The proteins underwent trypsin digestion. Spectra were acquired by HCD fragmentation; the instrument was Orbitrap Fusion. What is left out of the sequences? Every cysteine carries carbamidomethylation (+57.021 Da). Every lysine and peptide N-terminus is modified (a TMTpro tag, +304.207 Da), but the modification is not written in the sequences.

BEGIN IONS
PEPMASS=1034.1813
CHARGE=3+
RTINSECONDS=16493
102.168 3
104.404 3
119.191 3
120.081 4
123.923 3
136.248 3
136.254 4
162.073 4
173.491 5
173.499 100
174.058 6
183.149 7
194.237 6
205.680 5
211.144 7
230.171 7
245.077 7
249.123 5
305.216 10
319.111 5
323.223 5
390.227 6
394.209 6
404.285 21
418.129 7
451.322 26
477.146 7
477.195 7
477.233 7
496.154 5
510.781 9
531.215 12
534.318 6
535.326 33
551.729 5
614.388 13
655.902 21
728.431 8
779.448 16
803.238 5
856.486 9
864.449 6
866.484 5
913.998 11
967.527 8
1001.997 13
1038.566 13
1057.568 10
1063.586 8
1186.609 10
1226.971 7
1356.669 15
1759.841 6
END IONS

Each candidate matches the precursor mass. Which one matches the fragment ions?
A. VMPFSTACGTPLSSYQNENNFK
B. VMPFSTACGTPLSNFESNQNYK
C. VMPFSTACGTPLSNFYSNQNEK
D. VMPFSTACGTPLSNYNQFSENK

B fits best.

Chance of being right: 99%
Fragment assignments: 120.08: imm(F) | 305.22: whole tag | 319.11: int(CGT) | 404.29: b1 | 451.32: y1 | 535.33: b2 | 614.39: y2 | 728.43: y3 | 779.45: b4 | 856.49: y4 | 866.48: b5 | 967.53: b6 | 1038.57: b7 | 1057.57: y6 | 1186.61: y7 | 1356.67: b10